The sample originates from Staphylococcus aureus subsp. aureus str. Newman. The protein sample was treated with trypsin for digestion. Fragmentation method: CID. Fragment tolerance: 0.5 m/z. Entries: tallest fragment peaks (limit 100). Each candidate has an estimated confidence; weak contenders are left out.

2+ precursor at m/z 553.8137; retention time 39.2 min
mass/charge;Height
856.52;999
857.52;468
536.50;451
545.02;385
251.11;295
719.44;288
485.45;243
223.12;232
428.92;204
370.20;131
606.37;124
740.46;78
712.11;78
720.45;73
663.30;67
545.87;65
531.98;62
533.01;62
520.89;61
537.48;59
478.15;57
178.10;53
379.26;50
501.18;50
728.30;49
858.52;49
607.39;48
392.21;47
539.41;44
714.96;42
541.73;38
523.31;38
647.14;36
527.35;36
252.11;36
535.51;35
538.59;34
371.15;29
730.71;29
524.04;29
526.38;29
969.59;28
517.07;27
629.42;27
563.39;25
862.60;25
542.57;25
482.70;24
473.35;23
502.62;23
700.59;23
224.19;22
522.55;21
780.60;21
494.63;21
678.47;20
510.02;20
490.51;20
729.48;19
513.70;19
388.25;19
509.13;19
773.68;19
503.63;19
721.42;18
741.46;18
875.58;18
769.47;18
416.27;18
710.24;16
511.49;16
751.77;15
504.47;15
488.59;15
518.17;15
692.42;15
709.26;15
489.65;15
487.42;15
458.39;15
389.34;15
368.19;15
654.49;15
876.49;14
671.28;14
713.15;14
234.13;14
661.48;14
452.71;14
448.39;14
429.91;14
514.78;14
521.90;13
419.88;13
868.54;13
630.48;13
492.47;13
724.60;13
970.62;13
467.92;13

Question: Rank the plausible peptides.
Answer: HIHLQVFGR (99%)

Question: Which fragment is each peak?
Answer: 379.26 [y3]; 606.37 [y5]; 719.44 [y6]; 856.52 [y7]; 428.92 [y7 2+]; 969.59 [y8]; 485.45 [y8 2+]; 251.11 [b2]; 629.42 [b5]; 370.20 [b3-H2O]; 223.12 [a2]; 473.35 [a4]; 545.02 [precursor-H2O 2+]; 371.15 [b3-H2O iso1]; 607.39 [y5 iso1]; 630.48 [b5 iso1]; 720.45 [y6 iso1]; 857.52 [y7 iso1]; 970.62 [y8 iso1]